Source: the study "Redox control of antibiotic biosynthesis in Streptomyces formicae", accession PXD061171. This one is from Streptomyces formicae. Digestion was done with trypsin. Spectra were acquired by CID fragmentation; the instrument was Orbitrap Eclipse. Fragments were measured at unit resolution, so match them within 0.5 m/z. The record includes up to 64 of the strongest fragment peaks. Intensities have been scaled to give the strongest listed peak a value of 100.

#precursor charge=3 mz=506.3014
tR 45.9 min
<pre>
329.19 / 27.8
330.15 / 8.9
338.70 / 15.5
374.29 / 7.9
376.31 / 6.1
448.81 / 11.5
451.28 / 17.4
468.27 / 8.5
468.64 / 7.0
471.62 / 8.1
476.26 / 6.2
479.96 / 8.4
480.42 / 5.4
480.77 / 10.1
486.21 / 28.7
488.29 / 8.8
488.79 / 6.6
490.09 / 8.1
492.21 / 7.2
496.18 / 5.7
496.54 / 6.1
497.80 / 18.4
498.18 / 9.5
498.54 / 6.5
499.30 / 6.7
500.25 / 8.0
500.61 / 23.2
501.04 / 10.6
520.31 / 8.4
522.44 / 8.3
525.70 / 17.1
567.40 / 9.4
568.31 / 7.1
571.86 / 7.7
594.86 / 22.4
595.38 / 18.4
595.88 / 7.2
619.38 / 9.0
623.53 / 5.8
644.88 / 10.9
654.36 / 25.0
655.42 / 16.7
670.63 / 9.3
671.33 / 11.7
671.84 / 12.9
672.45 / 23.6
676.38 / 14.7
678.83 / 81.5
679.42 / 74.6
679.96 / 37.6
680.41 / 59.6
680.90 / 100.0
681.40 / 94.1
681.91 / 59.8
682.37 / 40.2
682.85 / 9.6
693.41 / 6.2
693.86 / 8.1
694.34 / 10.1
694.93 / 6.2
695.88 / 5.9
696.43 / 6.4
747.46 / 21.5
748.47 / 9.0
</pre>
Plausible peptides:
* [TMTpro]-AGSVGAVSVRPGR	0.90
Chemical formula: C58[13C]7H114N20[15N]2O19
Error: +1.2 ppm
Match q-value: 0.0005
From protein: SWF/SNF family helicase (KY5_0551, A0A291Q1G8)
Residues: 67-79
Order not fixed by the main ion series: G2-S3, S8-R10, P11-G12
What each peak is: 329.19: y3, 374.29: b6++, 376.31: b1, 468.27: y4-NH3, 492.21: a3, 500.61: parent-H2O+++, 520.31: b3, 594.86: b10++, 619.38: b4, 671.33: y6, 671.84: b12++, 676.38: b5, 747.46: b6, 748.47: b6 iso1